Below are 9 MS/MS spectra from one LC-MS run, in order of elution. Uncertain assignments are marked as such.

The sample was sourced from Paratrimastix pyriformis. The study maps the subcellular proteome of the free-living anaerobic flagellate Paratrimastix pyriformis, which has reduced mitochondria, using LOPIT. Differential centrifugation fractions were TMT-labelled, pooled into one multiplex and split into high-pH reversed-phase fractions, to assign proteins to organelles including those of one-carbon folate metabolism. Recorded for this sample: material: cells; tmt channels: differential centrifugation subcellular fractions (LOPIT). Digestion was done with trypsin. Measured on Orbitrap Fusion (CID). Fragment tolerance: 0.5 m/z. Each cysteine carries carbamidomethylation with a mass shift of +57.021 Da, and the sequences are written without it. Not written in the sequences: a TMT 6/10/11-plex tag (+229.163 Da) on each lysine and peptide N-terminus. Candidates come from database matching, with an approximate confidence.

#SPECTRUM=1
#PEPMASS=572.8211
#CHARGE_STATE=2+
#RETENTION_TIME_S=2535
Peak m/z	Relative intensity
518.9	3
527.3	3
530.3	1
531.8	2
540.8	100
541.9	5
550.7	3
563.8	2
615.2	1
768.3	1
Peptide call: M[Oxidation]AGVAPTPR (confidence 0.60) / something unlisted (confidence 0.40)
Observed mass: 1143.628 Da
Matched peaks: 563.8 is parent-H2O 2+

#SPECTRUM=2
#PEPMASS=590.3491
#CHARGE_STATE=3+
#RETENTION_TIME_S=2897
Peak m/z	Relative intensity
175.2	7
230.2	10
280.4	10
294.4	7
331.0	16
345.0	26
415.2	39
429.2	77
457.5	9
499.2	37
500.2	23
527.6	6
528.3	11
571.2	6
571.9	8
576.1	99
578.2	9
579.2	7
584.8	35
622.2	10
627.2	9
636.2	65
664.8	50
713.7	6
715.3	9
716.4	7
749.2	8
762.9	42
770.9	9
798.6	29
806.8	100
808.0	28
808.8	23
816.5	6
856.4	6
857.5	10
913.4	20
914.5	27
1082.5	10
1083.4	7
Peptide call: KTPAPTSQ[Deamidated]GPVAR (confidence 0.90)
Modifications: deamidation on Q8; Mass error: +0.3 ppm; Matched intensity: 42%; Observed mass: 1768.025 Da
Matched peaks: 175.2 is y_1; 499.2 is y_5; 715.3 is y_7; 816.5 is y_8; 913.4 is y_9; 457.5 is y_9 2+; 294.4 is b_1 2+; 856.4 is b_4; 429.2 is b_4 2+; 528.3 is b_6 2+; 571.2 is b_7 2+; 636.2 is b_8 2+; 664.8 is b_9 2+; 762.9 is b_11 2+; 345.0 is y_3 or b_2 2+; 627.2 is b_8-H2O 2+ or b_8-NH3 2+

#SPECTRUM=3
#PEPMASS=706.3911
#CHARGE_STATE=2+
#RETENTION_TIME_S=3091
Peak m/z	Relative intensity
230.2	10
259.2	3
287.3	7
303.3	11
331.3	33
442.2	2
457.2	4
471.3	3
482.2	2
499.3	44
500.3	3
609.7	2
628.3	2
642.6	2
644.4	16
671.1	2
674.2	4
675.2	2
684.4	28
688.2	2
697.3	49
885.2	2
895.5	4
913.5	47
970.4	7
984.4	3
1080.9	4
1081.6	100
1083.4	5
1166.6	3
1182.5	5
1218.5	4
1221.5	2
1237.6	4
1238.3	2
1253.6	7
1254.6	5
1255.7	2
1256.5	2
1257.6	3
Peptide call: TPAPTSQ[Deamidated]GPVAR (confidence 0.55) / something unlisted (confidence 0.45)
Observed mass: 1410.768 Da
Matched peaks: 442.2 is y_4; 628.3 is y_6; 913.5 is y_9; 457.2 is y_9 2+; 984.4 is y_10; 1081.6 is y_11; 331.3 is b_1; 970.4 is b_8; 1166.6 is b_10; 1237.6 is b_11; 303.3 is a_1; 471.3 is a_3; 499.3 is y_5 or b_3

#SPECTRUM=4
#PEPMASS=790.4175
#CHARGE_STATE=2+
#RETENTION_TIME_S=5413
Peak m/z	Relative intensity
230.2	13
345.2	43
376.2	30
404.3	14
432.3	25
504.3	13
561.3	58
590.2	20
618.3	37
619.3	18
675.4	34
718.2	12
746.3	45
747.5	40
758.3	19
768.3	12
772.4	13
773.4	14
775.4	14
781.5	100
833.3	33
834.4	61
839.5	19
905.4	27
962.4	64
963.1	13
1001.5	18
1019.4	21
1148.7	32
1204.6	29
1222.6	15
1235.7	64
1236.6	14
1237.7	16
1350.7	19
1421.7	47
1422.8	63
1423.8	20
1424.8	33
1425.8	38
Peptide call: N[Deamidated]SWGASWGQK (confidence 0.99)
Modifications: deamidation on N1; Mass error: +0.5 ppm; Matched intensity: 65%; Observed mass: 1578.820 Da
Matched peaks: 376.2 is y_1; 504.3 is y_2; 561.3 is y_3; 834.4 is y_5; 905.4 is y_6; 962.4 is y_7; 1148.7 is y_8; 1235.7 is y_9; 345.2 is b_1; 432.3 is b_2; 618.3 is b_3; 675.4 is b_4; 746.3 is b_5; 833.3 is b_6; 1019.4 is b_7; 1204.6 is b_9; 1001.5 is b_7-H2O; 404.3 is a_2; 590.2 is a_3; 781.5 is parent-H2O 2+; 619.3 is b_3 iso1; 1236.6 is y_9 iso1

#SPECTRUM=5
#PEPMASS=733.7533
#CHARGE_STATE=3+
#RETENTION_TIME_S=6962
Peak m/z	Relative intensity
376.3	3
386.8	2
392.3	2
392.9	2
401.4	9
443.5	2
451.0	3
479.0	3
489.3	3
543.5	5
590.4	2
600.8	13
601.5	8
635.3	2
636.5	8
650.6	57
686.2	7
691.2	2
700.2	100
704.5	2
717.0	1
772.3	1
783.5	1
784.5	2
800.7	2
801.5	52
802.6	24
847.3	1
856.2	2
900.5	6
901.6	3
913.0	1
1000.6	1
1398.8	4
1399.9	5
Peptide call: EYLHLAEN[Deamidated]VVPNTLK (confidence 0.90)
Modifications: deamidation on N8; Mass error: +1.3 ppm; Matched intensity: 87%; Observed mass: 2198.238 Da
Matched peaks: 376.3 is y_1; 489.3 is y_2; 590.4 is y_3; 704.5 is y_4; 801.5 is y_5; 401.4 is y_5 2+; 900.5 is y_6; 451.0 is y_6 2+; 635.3 is b_3; 772.3 is b_4; 386.8 is b_4 2+; 479.0 is b_6 2+; 543.5 is b_7 2+; 600.8 is b_8 2+; 650.6 is b_9 2+; 1398.8 is b_10; 700.2 is b_10 2+; 856.2 is b_13 2+; 802.6 is y_5 iso1; 901.6 is y_6 iso1

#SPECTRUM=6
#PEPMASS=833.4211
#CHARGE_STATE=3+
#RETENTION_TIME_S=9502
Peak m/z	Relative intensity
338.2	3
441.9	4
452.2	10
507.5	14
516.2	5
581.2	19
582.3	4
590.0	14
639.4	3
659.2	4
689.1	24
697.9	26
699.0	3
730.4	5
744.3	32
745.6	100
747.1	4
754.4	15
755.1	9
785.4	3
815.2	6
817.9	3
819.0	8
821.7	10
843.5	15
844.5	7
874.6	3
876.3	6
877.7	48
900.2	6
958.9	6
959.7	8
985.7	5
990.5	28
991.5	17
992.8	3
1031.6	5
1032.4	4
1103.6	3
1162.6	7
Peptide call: ATGAEATSLFDTLFVYENYR selected as M+1 (confidence 0.99)
Modifications: only the fixed ones; Matched intensity: 78%; Observed mass: 2497.241 Da (M+1 peak)
Matched peaks: 338.2 is y_2; 452.2 is y_3; 581.2 is y_4; 744.3 is y_5; 843.5 is y_6; 990.5 is y_7; 1103.6 is y_8; 730.4 is b_6; 1031.6 is b_9; 590.0 is b_10 2+; 697.9 is b_12 2+; 754.4 is b_13 2+; 877.7 is b_15 2+; 958.9 is b_16 2+; 689.1 is b_12-H2O 2+; 745.6 is b_13-H2O 2+; 819.0 is b_14-H2O 2+; 582.3 is y_4 iso1; 844.5 is y_6 iso1; 991.5 is y_7 iso1

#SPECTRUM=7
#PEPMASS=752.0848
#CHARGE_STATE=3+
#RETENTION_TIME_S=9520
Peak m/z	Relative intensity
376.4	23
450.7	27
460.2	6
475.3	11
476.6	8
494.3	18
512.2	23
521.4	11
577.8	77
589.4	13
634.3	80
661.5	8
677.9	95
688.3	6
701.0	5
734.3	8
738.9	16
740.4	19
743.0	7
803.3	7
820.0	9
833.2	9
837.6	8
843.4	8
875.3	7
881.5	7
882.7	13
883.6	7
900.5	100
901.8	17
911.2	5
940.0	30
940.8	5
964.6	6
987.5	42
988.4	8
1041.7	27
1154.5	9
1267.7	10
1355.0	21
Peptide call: N[Deamidated]FLDYSALLSPDVNVK (confidence 0.85) / something unlisted (confidence 0.15)
Modifications: deamidation on N1; Mass error: +1.2 ppm; Matched intensity: 71%; Observed mass: 2253.233 Da
Matched peaks: 376.4 is y_1; 475.3 is y_2; 589.4 is y_3; 688.3 is y_4; 900.5 is y_6; 450.7 is y_6 2+; 987.5 is y_7; 494.3 is y_7 2+; 521.4 is b_7 2+; 1154.5 is b_8; 577.8 is b_8 2+; 1267.7 is b_9; 634.3 is b_9 2+; 677.9 is b_10 2+; 833.2 is b_13 2+; 940.0 is b_15 2+; 881.5 is b_14-H2O 2+; 988.4 is y_7 iso1

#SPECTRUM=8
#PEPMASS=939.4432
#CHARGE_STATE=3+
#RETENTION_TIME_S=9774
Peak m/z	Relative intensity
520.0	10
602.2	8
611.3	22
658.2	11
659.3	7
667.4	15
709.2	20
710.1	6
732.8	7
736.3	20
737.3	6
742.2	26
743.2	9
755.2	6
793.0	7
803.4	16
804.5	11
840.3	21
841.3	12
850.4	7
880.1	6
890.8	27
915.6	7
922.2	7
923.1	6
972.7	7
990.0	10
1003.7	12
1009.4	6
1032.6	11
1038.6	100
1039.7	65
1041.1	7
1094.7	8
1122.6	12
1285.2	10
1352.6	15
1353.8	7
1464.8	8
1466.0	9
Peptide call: LLYAITN[Deamidated]CTAIDNDGTNPEGGFTE (confidence 0.50) / LLYAITNCTAIDN[Deamidated]DGTNPEGGFTE (confidence 0.05) / something unlisted (confidence 0.45)
Observed mass: 2815.308 Da
Matched peaks, taking the likeliest candidate: 736.3 is y_7; 850.4 is y_8; 1352.6 is y_13; 803.4 is b_5; 1464.8 is b_11; 1041.1 is b_17 2+; 737.3 is y_7 iso1; 804.5 is b_5 iso1

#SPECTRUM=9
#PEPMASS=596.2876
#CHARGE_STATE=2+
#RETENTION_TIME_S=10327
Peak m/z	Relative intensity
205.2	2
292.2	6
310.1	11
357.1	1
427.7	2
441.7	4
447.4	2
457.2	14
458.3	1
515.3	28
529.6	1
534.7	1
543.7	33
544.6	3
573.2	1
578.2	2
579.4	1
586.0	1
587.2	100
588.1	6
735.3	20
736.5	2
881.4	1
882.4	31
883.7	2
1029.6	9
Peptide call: DFGWFFGS (confidence 0.75) / something unlisted (confidence 0.25)
Observed mass: 1190.561 Da
Matched peaks: 310.1 is y_3; 457.2 is y_4; 735.3 is b_4; 882.4 is b_5; 1029.6 is b_6; 292.2 is y_3-H2O; 587.2 is parent-H2O 2+; 458.3 is y_4 iso1